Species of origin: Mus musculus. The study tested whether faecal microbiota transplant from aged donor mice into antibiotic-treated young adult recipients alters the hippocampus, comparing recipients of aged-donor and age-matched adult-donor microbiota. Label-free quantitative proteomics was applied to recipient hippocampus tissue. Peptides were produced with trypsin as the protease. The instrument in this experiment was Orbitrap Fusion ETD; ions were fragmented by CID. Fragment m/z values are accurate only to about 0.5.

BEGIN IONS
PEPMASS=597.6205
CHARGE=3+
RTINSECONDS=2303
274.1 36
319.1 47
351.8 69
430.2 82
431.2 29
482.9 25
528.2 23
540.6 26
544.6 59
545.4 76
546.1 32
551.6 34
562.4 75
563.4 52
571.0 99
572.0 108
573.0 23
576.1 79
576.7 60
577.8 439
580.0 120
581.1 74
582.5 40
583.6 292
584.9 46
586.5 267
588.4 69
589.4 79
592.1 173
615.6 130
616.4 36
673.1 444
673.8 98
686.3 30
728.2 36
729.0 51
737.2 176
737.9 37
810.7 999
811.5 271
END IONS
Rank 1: [Carbamyl]-QFQDAGHFDAENIKK
Match confidence: leaning
Measured neutral mass: 1789.840 Da
Fragment ions:
482.9: y8++
580.0: y10++
615.6: y11++
673.1: y12++
737.2: y13++
810.7: y14++
319.1: b2
571.0: y10-H2O++
430.2: b3-NH3
572.0: b10-H2O++
592.1: precursor-H2O+++
431.2: b3-NH3 13C